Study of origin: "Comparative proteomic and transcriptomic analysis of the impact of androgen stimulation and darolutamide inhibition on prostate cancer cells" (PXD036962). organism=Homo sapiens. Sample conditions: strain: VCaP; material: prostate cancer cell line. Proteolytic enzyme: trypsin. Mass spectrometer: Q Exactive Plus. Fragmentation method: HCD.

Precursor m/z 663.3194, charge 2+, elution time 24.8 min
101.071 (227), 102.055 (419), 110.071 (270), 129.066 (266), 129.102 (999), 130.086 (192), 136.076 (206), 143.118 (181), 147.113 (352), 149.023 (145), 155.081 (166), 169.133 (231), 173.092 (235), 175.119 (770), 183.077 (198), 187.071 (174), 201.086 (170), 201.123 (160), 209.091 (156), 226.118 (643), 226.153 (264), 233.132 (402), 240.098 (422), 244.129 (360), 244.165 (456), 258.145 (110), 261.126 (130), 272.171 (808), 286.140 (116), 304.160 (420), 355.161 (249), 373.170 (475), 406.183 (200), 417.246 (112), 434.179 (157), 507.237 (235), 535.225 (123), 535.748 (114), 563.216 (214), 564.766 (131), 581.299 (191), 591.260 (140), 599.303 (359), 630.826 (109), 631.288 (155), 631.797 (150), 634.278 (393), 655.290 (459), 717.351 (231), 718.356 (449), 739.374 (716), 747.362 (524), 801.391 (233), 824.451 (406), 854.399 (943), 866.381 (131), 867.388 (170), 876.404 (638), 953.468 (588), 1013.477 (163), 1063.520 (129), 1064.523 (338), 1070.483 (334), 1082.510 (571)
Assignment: DKEVN[+0.9840]SQVYSR
Probability correct: 0.98
Elemental formula: C55H88N16O22
Theoretical neutral mass: 1324.6259 Da
Precursor error: -1.3 ppm
Intensity explained: 31%
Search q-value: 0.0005
Measured neutral mass: 1324.624 Da
Annotation:
Q immonium: 101.071
E immonium: 102.055
Y immonium: 136.076
y1: 175.119
b2-H2O: 226.118
b2: 244.129
b3-H2O: 355.161
b3: 373.170
y6: 739.374
y7: 854.399
y8: 953.468
y9: 1082.510